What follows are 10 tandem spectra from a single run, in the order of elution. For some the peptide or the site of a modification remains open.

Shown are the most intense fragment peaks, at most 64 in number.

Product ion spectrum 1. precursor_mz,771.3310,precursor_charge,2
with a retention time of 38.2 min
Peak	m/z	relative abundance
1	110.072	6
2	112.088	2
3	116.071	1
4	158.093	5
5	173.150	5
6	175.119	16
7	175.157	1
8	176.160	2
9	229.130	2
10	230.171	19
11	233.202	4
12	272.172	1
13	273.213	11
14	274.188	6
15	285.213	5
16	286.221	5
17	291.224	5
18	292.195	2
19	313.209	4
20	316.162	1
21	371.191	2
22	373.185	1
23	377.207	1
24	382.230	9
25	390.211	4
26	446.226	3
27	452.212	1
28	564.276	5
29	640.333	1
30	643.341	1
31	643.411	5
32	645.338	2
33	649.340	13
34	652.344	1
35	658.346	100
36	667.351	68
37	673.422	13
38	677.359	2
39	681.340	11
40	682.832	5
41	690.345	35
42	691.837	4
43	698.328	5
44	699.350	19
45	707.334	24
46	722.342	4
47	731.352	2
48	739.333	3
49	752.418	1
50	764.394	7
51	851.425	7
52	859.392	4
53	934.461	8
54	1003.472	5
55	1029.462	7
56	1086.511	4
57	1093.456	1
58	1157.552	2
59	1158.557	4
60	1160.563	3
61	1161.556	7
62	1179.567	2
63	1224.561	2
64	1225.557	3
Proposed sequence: [+229.1629]-M[+15.9949]S[+79.9663]M[+15.9949]SSISSGSAR
Match probability: 90%
Explained intensity: 18%
Species: Mus musculus
Residues whose order the peaks leave open: S2-M3, G9-A11
Labelled peaks: 230.171 = whole tag; 175.119 = y1; 934.461 = y10-64; 764.394 = y8; 851.425 = y9; 564.276 = y6; 158.093 = y1-17; 390.211 = y4; 722.342 = prec-98^2; 739.333 = prec-64^2; 446.226 = b2-98; 229.130 = y2-17; 112.088 = Imm-R-17; 677.359 = y7; 316.162 = y3-17; 377.207 = b1; 373.185 = y4-17

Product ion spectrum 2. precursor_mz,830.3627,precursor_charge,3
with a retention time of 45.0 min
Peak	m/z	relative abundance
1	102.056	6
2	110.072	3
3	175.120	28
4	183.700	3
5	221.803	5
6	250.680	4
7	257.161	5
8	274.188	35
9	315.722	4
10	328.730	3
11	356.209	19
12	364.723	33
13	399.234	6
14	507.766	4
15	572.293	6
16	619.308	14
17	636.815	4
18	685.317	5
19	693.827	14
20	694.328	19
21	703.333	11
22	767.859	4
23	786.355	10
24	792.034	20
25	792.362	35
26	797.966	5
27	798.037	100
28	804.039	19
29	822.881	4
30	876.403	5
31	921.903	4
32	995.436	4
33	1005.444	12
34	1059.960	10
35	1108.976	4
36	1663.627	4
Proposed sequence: [+229.1629]-RRADS[+79.9663]ESEEDEQESEEVR
Match probability: 80%
Lower-ranked matches: [+229.1629]-RRADSES[+79.9663]EEDEQESEEVR [5%]
The site of the modification is ambiguous.
Species: Mus musculus
Labelled peaks (top candidate): 274.188 = y2; 364.723 = b4^2; 175.120 = y1; 694.328 = b10-98^2 isotope; 356.209 = b4-17^2; 693.827 = b10-98^2; 619.308 = y5; 1005.444 = y8; 399.234 = b5-98^2; 102.056 = Imm-E; 257.161 = y2-17; 876.403 = y7

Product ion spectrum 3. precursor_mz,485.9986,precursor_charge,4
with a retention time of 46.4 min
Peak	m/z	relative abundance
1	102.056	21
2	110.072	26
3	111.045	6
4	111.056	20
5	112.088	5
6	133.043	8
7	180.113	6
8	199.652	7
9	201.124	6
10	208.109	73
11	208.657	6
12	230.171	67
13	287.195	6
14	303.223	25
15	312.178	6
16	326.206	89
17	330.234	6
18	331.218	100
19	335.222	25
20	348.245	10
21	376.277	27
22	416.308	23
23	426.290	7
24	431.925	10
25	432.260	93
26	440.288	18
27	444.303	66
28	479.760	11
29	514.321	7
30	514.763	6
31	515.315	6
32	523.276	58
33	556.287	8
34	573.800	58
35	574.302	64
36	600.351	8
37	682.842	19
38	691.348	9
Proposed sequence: [+229.1629]-TISS[+79.9663]PTSC[+57.0215]EHRK[+229.1629]
Match probability: 85%
Lower-ranked matches: [+229.1629]-TIS[+79.9663]SPTSC[+57.0215]EHRK[+229.1629] [10%]
The site of the modification is ambiguous.
Explained intensity: 60%
Species: Mus musculus
Residues whose order the peaks leave open: S3-P5, C8-E9, H10-R11
Labelled peaks (top candidate): 331.218 = b1; 230.171 = whole tag; 444.303 = b2; 574.302 = y7^2 isotope; 573.800 = y7^2; 523.276 = y6^2; 376.277 = y1; 110.072 = Imm-H; 303.223 = a1; 335.222 = y3^2; 416.308 = a2; 102.056 = Imm-E; 479.760 = y5^2; 600.351 = b4-98; 133.043 = Imm-C(cam); 426.290 = b2-18; 514.763 = y6-17^2; 201.124 = int. IS; 112.088 = Imm-R-17

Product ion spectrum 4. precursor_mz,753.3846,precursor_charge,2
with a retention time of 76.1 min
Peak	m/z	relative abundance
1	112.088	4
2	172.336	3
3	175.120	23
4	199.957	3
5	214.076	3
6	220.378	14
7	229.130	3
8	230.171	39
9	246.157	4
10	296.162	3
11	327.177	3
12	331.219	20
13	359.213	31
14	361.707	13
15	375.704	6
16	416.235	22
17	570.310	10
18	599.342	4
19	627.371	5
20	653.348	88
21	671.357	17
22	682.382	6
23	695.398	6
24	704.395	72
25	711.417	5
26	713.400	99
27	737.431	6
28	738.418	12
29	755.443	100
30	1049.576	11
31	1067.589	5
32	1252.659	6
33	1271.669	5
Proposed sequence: [+229.1629]-EGPGT[+79.9663]PPTTLAR
Match probability: 95%
Explained intensity: 69%
Species: Mus musculus
Residues whose order the peaks leave open: P3-G4, P6-L10
Labelled peaks: 755.443 = y7; 653.348 = b5-98; 704.395 = prec-98^2; 230.171 = whole tag; 359.213 = b1; 175.120 = y1; 416.235 = b2; 331.219 = a1; 738.418 = y7-17; 1049.576 = y11-98; 570.310 = b4; 737.431 = y7-18; 112.088 = Imm-R-17; 246.157 = y2; 296.162 = int. PPT; 229.130 = y2-17

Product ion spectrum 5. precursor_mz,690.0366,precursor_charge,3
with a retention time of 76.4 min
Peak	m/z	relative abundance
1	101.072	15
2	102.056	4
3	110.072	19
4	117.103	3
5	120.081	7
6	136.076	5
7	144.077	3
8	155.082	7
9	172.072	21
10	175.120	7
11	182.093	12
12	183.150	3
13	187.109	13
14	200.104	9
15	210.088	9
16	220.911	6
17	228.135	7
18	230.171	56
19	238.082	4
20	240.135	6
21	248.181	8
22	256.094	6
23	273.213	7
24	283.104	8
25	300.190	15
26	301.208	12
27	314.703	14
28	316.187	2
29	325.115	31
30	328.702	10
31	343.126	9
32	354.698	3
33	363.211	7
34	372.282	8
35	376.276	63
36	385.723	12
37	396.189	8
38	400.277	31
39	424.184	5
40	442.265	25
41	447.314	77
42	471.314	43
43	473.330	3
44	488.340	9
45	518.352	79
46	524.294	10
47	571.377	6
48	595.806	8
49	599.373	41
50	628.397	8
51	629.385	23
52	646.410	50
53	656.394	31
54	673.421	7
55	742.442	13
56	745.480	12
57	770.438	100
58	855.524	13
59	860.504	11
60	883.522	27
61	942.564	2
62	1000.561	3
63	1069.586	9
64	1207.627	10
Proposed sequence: [+229.1629]-AVAQGNLSS[+79.9663]ADVQAAK[+229.1629]
Match probability: 55%
Lower-ranked matches: [+229.1629]-AVAQGNLS[+79.9663]SADVQAAK[+229.1629] [45%]
The site of the modification is ambiguous.
Species: Mus musculus
Labelled peaks (top candidate): 770.438 = b6; 518.352 = y3; 447.314 = y2; 376.276 = y1; 230.171 = whole tag; 646.410 = y4; 471.314 = b3; 599.373 = b4; 400.277 = b2; 656.394 = b5; 883.522 = b7; 629.385 = y4-17; 172.072 = int. GN; 101.072 = Imm-Q; 742.442 = a6; 855.524 = a7; 745.480 = y5; 301.208 = b1; 860.504 = y6; 200.104 = int. AQ; 372.282 = a2; 628.397 = y4-18; 228.135 = int. NL; 273.213 = a1; 571.377 = a4; 144.077 = int. GN-28; 1000.561 = y8-98

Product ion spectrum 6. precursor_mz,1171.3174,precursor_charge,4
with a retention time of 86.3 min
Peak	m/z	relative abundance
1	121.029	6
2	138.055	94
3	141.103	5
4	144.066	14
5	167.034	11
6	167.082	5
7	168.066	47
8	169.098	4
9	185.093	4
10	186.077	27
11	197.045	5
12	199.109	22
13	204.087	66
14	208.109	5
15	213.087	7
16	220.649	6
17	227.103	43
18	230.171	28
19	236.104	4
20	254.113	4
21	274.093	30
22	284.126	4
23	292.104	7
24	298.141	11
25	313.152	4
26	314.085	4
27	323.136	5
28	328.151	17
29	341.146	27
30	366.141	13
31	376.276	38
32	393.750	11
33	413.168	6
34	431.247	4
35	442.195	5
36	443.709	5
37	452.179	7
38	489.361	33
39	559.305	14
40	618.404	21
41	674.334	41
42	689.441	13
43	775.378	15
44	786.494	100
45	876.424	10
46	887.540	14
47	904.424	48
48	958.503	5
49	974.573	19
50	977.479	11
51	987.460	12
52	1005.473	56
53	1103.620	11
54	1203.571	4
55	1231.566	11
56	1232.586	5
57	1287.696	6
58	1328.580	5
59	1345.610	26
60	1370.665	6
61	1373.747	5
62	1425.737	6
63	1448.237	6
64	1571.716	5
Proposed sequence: [+229.1629]-SNQDTETPENPETPEGSEK[+229.1629]TPDAEVSS[+79.9663]PSESTPAELK[+229.1629]
Match probability: 35%
Lower-ranked matches: [+229.1629]-SNQDTETPENPET[+79.9663]PEGSEK[+229.1629]TPDAEVSSPSESTPAELK[+229.1629] [20%]; [+229.1629]-SNQDTETPENPETPEGSEK[+229.1629]T[+79.9663]PDAEVSSPSESTPAELK[+229.1629] [20%]; [+229.1629]-SNQDTETPENPETPEGSEK[+229.1629]TPDAEVS[+79.9663]SPSESTPAELK[+229.1629] [10%]
The site of the modification is ambiguous.
Labelled peaks (top candidate): 786.494 = y5; 1005.473 = b7; 904.424 = b6; 227.103 = int. PE; 674.334 = b4; 376.276 = y1; 489.361 = y2; 230.171 = whole tag; 341.146 = int. PEN; 1345.610 = b10; 199.109 = int. TP; 618.404 = y3; 974.573 = y7; 328.151 = int. ETP; 775.378 = b5; 559.305 = b3; 887.540 = y6; 689.441 = y4; 987.460 = b7-18; 393.750 = y5^2; 1231.566 = b9; 977.479 = a7; 1103.620 = y8; 298.141 = int. PAE; 876.424 = y14-18^2; 213.087 = int. PD; 1287.696 = y10; 413.168 = int. PDAE; 442.195 = int. TPEN; 323.136 = int. PEN-18; 1328.580 = b10-17; 1571.716 = b12; 141.103 = int. PA-28; 167.082 = int. PS-18; 1203.571 = a9; 284.126 = int. PEG; 431.247 = b2; 185.093 = int. PS; 169.098 = int. PA

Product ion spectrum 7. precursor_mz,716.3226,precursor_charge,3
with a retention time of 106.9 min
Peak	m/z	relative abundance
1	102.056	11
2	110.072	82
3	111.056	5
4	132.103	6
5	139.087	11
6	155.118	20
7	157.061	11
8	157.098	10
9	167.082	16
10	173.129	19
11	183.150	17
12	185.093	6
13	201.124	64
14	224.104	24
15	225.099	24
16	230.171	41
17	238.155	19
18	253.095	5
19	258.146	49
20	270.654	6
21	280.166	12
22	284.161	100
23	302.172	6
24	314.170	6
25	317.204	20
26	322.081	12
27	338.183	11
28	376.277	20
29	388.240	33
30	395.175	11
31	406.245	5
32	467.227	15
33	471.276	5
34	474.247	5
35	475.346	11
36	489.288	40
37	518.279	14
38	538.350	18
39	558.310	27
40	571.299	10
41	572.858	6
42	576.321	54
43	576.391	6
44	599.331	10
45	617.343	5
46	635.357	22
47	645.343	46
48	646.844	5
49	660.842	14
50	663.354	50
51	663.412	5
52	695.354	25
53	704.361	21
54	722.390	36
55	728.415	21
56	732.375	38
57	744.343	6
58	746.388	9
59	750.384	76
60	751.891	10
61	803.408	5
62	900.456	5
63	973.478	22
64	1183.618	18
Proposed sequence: [+229.1629]-SATSSSPGS[+79.9663]PIHSLETS[+79.9663]L
Match probability: 80%
Lower-ranked matches: [+229.1629]-SATSSSPGS[+79.9663]PIHSLET[+79.9663]SL [10%]; [+229.1629]-SATSSSPGS[+79.9663]PIHS[+79.9663]LETSL [5%]
The site of the modification is ambiguous.
Labelled peaks (top candidate): 110.072 = Imm-H; 750.384 = b6; 201.124 = y2-98; 576.321 = b4; 663.354 = b5; 645.343 = b5-18; 230.171 = whole tag; 489.288 = b3; 732.375 = b6-18; 722.390 = a6; 388.240 = b2; 558.310 = b4-18; 225.099 = int. HS; 973.478 = b9-98; 635.357 = a5; 704.361 = b13-98^2; 317.204 = b1; 1183.618 = b11-98; 167.082 = int. SP-18; 467.227 = int. HSLE; 660.842 = b12-98^2; 322.081 = int. PGS[+79.9663]; 102.056 = Imm-E; 338.183 = int. IHS; 157.098 = int. SP-28; 132.103 = y1; 302.172 = y3-98; 744.343 = b13-18^2; 185.093 = int. SP; 471.276 = b3-18

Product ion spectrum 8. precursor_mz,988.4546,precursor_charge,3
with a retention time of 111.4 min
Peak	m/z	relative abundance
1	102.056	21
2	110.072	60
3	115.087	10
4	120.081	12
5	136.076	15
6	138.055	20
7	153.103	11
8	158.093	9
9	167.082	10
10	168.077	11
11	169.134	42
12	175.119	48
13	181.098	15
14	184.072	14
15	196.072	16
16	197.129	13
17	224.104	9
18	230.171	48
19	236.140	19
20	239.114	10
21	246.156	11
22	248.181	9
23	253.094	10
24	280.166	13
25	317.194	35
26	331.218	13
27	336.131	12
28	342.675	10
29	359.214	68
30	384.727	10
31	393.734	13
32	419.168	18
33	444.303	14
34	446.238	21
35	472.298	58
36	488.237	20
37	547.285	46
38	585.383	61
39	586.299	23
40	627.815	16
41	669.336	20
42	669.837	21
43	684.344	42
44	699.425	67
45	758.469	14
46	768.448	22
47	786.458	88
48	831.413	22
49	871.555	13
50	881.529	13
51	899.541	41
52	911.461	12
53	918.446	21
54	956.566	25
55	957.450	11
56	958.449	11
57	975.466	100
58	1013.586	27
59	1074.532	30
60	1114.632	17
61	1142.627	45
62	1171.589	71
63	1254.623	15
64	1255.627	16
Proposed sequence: [+229.1629]-ELLNSLGGESS[+79.9663]GGTT[+79.9663]PVGSFHTEAAR
Match probability: 40%
Lower-ranked matches: [+229.1629]-ELLNSLGGESSGGT[+79.9663]T[+79.9663]PVGSFHTEAAR [40%]; [+229.1629]-ELLNSLGGES[+79.9663]SGGTT[+79.9663]PVGSFHTEAAR [15%]
The site of the modification is ambiguous.
Species: Mus musculus
Labelled peaks (top candidate): 975.466 = y9; 786.458 = b5; 1171.589 = y11; 359.214 = b1; 699.425 = b4; 585.383 = b3; 110.072 = Imm-H; 472.298 = b2; 175.119 = y1; 230.171 = whole tag; 547.285 = y5; 1142.627 = b9; 169.134 = int. PV-28; 684.344 = y6; 899.541 = b6; 317.194 = y3; 1074.532 = y10; 1013.586 = b8; 956.566 = b7; 586.299 = y11^2; 768.448 = b5-18; 831.413 = y7; 446.238 = y4; 102.056 = Imm-E; 918.446 = y8; 488.237 = y9^2; 1114.632 = a9; 1255.627 = y12-98 isotope; 627.815 = y12-98^2; 1254.623 = y12-98; 444.303 = a2; 331.218 = a1; 881.529 = b6-18; 197.129 = int. PV; 120.081 = Imm-F; 246.156 = y2; 958.449 = y9-17; 957.450 = y9-18; 342.675 = y6^2; 239.114 = int. HT; 158.093 = y1-17

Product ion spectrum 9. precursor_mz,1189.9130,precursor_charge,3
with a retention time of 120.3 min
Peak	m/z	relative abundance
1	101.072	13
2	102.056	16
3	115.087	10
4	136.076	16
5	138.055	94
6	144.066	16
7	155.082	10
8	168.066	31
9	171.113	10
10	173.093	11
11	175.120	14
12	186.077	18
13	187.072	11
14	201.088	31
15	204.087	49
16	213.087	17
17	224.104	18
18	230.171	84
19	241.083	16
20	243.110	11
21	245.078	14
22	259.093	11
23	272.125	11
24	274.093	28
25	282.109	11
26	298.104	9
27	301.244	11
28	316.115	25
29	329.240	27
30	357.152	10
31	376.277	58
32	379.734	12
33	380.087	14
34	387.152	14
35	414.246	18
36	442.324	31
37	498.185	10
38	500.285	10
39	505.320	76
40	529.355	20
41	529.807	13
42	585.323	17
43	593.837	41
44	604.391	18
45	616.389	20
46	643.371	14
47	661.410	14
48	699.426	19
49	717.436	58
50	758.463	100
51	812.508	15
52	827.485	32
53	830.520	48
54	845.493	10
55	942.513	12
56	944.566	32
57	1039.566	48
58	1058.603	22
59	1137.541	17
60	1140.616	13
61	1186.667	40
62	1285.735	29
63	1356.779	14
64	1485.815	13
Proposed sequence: [+229.1629]-VLSSTINNQVAEADEAAEEETPDS[+79.9663]PGVEK[+229.1629]
Match probability: 99%
Explained intensity: 73%
Species: Mus musculus
Residues whose order the peaks leave open: A13-T21, P22-S24
Labelled peaks: 758.463 = y5; 230.171 = whole tag; 505.320 = y2; 717.436 = b5; 376.277 = y1; 1039.566 = y8-98; 830.520 = b6; 1186.667 = b9; 827.485 = y6-98; 944.566 = b7; 442.324 = b2; 201.088 = int. AE; 1285.735 = b10; 329.240 = b1; 316.115 = int. EAD; 1058.603 = b8; 529.355 = b3; 616.389 = b4; 699.426 = b5-18; 414.246 = y6-98^2; 604.391 = y3; 1137.541 = y8; 213.087 = int. PD; 102.056 = Imm-E; 241.083 = int. EE-18; 812.508 = b6-18; 1356.779 = b11; 245.078 = int. DE; 661.410 = y4; 387.152 = int. AEAD; 380.087 = int. PDS[+79.9663]; 101.072 = Imm-Q; 1485.815 = b12; 1140.616 = y9-98; 942.513 = y7-98; 379.734 = y5^2; 301.244 = a1; 259.093 = int. EE; 272.125 = int. AEA; 187.072 = int. AD; 173.093 = int. AE-28; 243.110 = int. NQ; 357.152 = int. NNQ; 171.113 = int. VA; 155.082 = int. PG; 298.104 = int. EAD-18

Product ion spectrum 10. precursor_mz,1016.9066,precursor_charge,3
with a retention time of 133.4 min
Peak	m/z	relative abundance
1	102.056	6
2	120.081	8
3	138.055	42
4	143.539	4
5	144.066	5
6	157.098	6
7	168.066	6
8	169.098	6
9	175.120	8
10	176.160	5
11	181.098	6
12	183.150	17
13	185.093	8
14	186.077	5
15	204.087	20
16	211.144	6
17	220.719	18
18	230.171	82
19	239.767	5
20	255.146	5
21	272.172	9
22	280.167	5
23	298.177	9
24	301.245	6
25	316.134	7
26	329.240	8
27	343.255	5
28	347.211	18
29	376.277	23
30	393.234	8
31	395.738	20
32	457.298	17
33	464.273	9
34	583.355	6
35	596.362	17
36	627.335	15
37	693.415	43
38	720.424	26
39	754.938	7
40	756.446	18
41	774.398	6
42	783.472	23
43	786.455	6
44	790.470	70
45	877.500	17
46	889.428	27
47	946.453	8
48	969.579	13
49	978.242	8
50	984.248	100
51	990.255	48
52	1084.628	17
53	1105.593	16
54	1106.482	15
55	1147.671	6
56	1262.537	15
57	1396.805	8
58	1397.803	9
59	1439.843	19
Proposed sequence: [+229.1629]-VQSLEGEK[+229.1629]LS[+79.9663]PK[+229.1629]SDISPLTPR
Match probability: 99%
Explained intensity: 39%
Species: Mus musculus
Residues whose order the peaks leave open: S3-E5, G6-S10, P11-D14, I15-S16, P17-T19
Labelled peaks: 984.248 = prec-98^3; 230.171 = whole tag; 720.424 = y11^2; 783.472 = y7; 1439.843 = y11; 756.446 = b10-98^2; 1084.628 = b14-98^2; 457.298 = b2; 298.177 = int. ISP; 272.172 = y2; 329.240 = b1; 175.120 = y1; 754.938 = y12-98^2; 1147.671 = y17-98^2; 786.455 = b5; 102.056 = Imm-E; 301.245 = a1; 583.355 = y5; 280.167 = int. ISP-18; 255.146 = y2-17

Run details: The sample originates from Mus musculus. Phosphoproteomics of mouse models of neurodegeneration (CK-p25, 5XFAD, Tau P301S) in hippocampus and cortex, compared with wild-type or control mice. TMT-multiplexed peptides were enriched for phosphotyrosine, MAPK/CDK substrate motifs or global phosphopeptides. Experimental condition: method: TMT labelled, phosphopeptide enrichment, LC-MS/MS. Proteolytic enzyme: trypsin. Fragmentation mode: HCD.